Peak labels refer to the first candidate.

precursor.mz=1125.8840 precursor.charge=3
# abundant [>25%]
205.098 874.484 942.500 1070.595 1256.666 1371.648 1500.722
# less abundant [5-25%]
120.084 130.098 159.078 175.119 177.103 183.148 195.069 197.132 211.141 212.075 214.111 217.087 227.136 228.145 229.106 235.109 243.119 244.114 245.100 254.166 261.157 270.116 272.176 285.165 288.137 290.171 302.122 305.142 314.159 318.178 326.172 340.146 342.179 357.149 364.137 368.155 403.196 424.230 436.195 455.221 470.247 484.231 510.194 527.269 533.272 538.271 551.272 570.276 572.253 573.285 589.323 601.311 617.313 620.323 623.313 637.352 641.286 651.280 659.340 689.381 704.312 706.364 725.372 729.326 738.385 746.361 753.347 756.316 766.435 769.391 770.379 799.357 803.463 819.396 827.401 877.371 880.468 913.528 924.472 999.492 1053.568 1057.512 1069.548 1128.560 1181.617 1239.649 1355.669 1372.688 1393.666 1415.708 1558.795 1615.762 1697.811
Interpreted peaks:
* 1070.595 = y10
* 1256.666 = y12
* 1500.722 = y14
* 874.484 = y8
* 205.098 = b2
* 1053.568 = y10-NH3
* 120.084 = Imm-F
* 1615.762 = y15
* 1239.649 = y12-NH3
* 326.172 = internal-PLD
* 318.178 = b3
* 177.103 = a2
* 342.179 = internal-LNN
* 620.323 = y12-NH3^2
* 689.381 = y6
* 1181.617 = y11-H2O
* 357.149 = internal-NNQ
* 659.340 = b6
* 770.379 = b7-NH3
* 769.391 = b7-H2O
Proposed peptide: GFILNNQLTDFSAEPLDEDGEPVANRVESAK (prob. 90%)
PTMs: none; Backbone bonds with an ion: 9 of 30; Protein's organism: Corynebacterium glutamicum; Order not shown by the fragments: G1-F2, L4-N6, Q7-L16, E18-D19, G20-E21, P22-V23, A24-N25, R26-K31

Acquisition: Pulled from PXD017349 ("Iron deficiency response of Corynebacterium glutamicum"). The analysed material came from Corynebacterium glutamicum ATCC 13032. Recorded for this sample: strain: ATCC 13032; genotype: wild type; material: cells; medium: glucose minimal medium; time: late exponential phase; treatment: regular iron; dose: 36 µM iron. Protease for the digest: trypsin. Spectra were acquired on TripleTOF 6600.